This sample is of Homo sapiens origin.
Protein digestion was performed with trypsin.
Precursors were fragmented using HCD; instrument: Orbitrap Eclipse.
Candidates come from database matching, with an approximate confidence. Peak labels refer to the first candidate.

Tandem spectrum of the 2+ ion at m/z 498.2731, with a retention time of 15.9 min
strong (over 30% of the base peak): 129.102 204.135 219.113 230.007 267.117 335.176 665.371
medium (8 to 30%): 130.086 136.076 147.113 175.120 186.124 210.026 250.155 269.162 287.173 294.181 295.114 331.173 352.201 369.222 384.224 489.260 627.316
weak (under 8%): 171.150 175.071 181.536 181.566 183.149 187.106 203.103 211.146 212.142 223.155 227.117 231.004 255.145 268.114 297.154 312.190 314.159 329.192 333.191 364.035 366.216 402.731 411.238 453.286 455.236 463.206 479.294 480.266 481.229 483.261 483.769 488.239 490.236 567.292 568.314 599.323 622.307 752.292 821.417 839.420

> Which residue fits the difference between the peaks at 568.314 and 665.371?
Observed difference: 97.057. Matching residue: proline (P). Residue mass: 97.053.

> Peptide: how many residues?
Residue count: 9.

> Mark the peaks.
[(175.071, "b(2)"), (175.120, "y(1)"), (255.145, "y(2)-NH3"), (297.154, "int. PAQ"), (314.159, "b(6) 2+"), (331.173, "b(3)"), (333.191, "y(6) 2+"), (352.201, "y(3)-NH3"), (369.222, "y(3)"), (402.731, "y(7)-NH3 2+"), (411.238, "y(7) 2+"), (489.260, "p-H2O 2+"), (568.314, "y(5)"), (599.323, "a(6)"), (627.316, "b(6)"), (665.371, "y(6)"), (821.417, "b(8)")]

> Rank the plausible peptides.
SSRPAQPPR
Estimated probability: 0.95

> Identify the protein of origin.
Glycosylated lysosomal membrane protein (GLMP, Q8WWB7), residues 200 to 208.

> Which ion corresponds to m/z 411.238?
Peak at m/z 411.238, assigned y(7) 2+: the last 7 residues (RPAQPPR), charge 2+.

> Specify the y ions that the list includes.
y1, y3, y5, y6 and y7.

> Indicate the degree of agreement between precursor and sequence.
Since the calculated m/z is 498.2727, the error works out to +0.8 ppm.